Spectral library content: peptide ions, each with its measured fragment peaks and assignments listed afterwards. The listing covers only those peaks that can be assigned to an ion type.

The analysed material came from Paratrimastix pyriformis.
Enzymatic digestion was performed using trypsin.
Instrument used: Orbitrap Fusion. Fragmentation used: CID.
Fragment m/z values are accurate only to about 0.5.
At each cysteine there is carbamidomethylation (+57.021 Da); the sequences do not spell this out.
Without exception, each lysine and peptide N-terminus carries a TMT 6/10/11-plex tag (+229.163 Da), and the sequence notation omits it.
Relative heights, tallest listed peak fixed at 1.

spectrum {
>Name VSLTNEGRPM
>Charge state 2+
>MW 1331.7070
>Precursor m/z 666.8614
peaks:
• 247.18 = 0.117 [y2]
• 301.28 = 0.093 [a1]
• 329.30 = 0.164 [b1]
• 416.40 = 0.086 [b2]
• 460.30 = 0.410 [y4]
• 529.57 = 0.229 [b3]
• 543.75 = 1.000 [b8²⁺]
• 630.43 = 0.090 [b4]
• 631.59 = 0.026 [b4 isotope]
• 657.72 = 0.189 [parent-H2O²⁺]
• 744.41 = 0.103 [b5]
• 804.43 = 0.128 [y7]
• 845.52 = 0.065 [a6]
• 873.55 = 0.442 [b6]
• 917.52 = 0.062 [y8]
• 930.52 = 0.061 [b7]
• 1004.50 = 0.368 [y9]
• 1005.40 = 0.054 [y9 isotope]
• 1069.74 = 0.190 [b8-NH3]
}
Match probability: 99%

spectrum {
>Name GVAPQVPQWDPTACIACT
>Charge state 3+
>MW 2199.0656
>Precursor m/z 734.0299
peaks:
• 280.15 = 0.093 [y2]
• 333.17 = 0.047 [y3-H2O]
• 351.16 = 0.057 [y3]
• 391.25 = 0.161 [b6²⁺]
• 457.23 = 0.089 [b3]
• 597.09 = 0.255 [b9²⁺]
• 624.20 = 0.131 [y5]
• 625.23 = 0.067 [y5 isotope]
• 664.29 = 0.043 [b5-H2O]
• 682.34 = 0.189 [b5]
• 780.15 = 0.184 [b13-H2O²⁺]
• 781.46 = 1.000 [b6]
• 782.45 = 0.485 [b6 isotope]
• 796.33 = 0.061 [y7]
• 875.39 = 0.053 [y8-H2O]
• 893.39 = 0.104 [y8]
• 894.51 = 0.056 [y8 isotope]
• 961.43 = 0.213 [b16²⁺]
• 990.42 = 0.045 [y9-H2O]
• 1006.59 = 0.049 [b8]
• 1008.44 = 0.073 [y9]
• 1009.41 = 0.045 [y9 isotope]
}
Match probability: 99%

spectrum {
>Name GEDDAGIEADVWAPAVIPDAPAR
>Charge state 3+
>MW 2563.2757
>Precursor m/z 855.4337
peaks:
• 343.26 = 0.056 [y3]
• 414.30 = 0.107 [y4]
• 503.88 = 0.391 [y10²⁺]
• 539.40 = 0.120 [y11²⁺]
• 544.32 = 0.075 [b9²⁺]
• 601.77 = 0.146 [b10²⁺]
• 626.31 = 0.765 [y6]
• 627.36 = 0.267 [y6 isotope]
• 632.54 = 0.125 [y12²⁺]
• 651.45 = 0.616 [b11²⁺]
• 721.37 = 0.069 [y7-H2O]
• 739.36 = 0.271 [y7 or y14²⁺]
• 744.53 = 0.900 [b12²⁺]
• 774.27 = 0.045 [b6]
• 780.16 = 1.000 [b13²⁺]
• 838.43 = 0.118 [y8]
• 864.26 = 0.096 [b15²⁺]
• 887.54 = 0.122 [b7]
• 913.30 = 0.126 [b16²⁺]
• 970.33 = 0.867 [b17²⁺]
• 1006.64 = 0.846 [y10]
• 1007.60 = 0.613 [y10 isotope]
• 1017.61 = 0.045 [y20²⁺]
• 1077.62 = 0.174 [y11]
• 1078.71 = 0.130 [y11 isotope]
• 1202.55 = 0.044 [b10]
• 1263.84 = 0.102 [y12]
• 1264.76 = 0.093 [y12 isotope]
• 1301.64 = 0.178 [b11]
• 1302.61 = 0.136 [b11 isotope]
• 1487.79 = 0.075 [b12]
• 1488.90 = 0.071 [b12 isotope]
• 1558.84 = 0.187 [b13]
}
Match probability: 99%